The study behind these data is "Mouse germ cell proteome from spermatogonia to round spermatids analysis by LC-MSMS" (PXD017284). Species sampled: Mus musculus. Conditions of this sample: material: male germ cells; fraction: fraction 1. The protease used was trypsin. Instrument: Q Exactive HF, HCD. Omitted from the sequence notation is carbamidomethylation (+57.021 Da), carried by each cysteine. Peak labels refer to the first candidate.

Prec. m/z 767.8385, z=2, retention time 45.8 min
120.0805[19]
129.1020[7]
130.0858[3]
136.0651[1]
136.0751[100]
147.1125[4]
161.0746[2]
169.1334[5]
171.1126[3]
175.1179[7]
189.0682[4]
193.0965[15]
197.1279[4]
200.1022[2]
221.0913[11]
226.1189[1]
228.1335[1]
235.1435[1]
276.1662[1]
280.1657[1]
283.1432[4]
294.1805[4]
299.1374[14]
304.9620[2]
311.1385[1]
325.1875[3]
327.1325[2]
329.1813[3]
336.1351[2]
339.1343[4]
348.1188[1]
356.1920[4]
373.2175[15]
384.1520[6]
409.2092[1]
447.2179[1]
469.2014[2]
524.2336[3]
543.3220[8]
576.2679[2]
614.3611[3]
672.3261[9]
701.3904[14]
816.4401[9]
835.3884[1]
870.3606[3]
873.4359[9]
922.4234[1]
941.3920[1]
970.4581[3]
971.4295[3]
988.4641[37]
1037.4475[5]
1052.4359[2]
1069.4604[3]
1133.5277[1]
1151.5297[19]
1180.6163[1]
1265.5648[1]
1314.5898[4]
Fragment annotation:
- 175.1179: y1 +R
- 276.1662: y2 +T
- 373.2175: y3 +P
- 543.3220: y5 +GL
- 614.3611: y6 +A
- 701.3904: y7 +S
- 873.4359: y9 +GD
- 988.4641: y10 +N[+0.9840]
- 1151.5297: y11 +Y
- 576.2679: y11²⁺
- 1314.5898: y12 +Y
- 221.0913: b2 +GY
- 384.1520: b3 +Y
- 356.1920: y3-NH3
- 970.4581: y10-H2O
- 971.4295: y10-NH3
- 193.0965: a2
- 171.1126: int. GL
- 299.1374: int. YY-CO
- 327.1325: int. YY
- 329.1813: int. SAGL
- 136.0751: immonium Y
Leading candidate: GYYYN[+0.9840]GDSAGLPTR
Probability: 0.99
Not ruled out: none
PTMs: deamidation on N5; Calculated monoisotopic mass: 1533.6736 Da; Error: -7.3 ppm; Share of listed intensity explained: 69%; Bonds covered: 10 of 13; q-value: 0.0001; Protein: Ubiquitin-like modifier-activating enzyme ATG7 (Atg7, Q9D906); Taxon: Mus musculus; Order not fixed by the main ion series: G1-Y2, G6-D7, G10-L11